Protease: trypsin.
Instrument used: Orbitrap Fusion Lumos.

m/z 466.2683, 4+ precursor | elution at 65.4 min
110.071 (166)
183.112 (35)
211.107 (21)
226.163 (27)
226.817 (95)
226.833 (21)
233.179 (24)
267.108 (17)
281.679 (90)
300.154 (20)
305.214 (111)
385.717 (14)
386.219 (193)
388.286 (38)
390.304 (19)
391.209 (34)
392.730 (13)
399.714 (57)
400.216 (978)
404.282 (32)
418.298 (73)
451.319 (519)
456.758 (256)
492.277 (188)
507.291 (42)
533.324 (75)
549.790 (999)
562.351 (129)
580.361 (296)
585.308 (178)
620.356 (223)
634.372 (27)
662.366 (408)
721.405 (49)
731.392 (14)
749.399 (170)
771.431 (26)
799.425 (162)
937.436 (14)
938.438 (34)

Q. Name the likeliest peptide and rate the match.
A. [TMTpro]-VEEHIADALEK[TMTpro]
Confidence: 0.99

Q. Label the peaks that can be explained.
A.
Imm-H 110.07
y1++ 226.16
internal EH 267.11
y2-H2O++ 281.68
internal IAD 300.15
whole tag 305.21
b4-H2O++ 391.21
b4++ 400.22
b1 404.28
y1 451.32
b5++ 456.76
b6++ 492.28
b2 533.32
b7++ 549.79
y2-H2O 562.35
y2 580.36
b8++ 585.31
a3 634.37
b3 662.37
a4 771.43
b4 799.43

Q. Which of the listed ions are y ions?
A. y1 and y2.

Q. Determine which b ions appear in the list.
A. b1, b2, b3, b4, b5, b6, b7 and b8.

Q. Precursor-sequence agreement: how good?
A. A theoretical m/z of 466.2683 puts the error at -0.1 ppm.

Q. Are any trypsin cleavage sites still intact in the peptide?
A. None.